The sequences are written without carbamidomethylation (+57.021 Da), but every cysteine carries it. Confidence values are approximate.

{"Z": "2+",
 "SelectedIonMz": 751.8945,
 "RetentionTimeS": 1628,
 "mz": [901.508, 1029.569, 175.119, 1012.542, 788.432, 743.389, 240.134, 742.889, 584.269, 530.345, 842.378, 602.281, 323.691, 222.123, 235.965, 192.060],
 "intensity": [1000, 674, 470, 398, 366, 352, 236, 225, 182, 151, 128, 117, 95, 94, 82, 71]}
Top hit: ESEKQLEENIKR
ID confidence: probable
Mods: none | Chemical formula: C62H107N19O24 | Calculated monoisotopic mass: 1501.7736 Da | Precursor mass error: +0.5 ppm | Explained intensity: 85% | Bonds covered: 5 of 11 | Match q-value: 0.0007 | Source protein: Leucine-rich repeat-containing protein DDB_G0290503 isoform X1 (LOC106569441, A0ABM3CUI0) | Location: 685-696 | Organism: Salmo salar | Precursor neutral mass: 1501.774 Da
Annotation: 901.51 [y7]; 1029.57 [y8]; 175.12 [y1]; 1012.54 [y8-NH3]; 788.43 [y6]; 743.39 [precursor-NH3++]; 742.89 [precursor-H2O++]; 584.27 [b5-H2O]; 530.35 [y4]; 602.28 [b5]

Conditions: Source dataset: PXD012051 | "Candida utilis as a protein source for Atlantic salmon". Sample from Salmo salar. Conditions of this sample: material: blood plasma. Protease for the digest: trypsin. The instrument used was Q Exactive.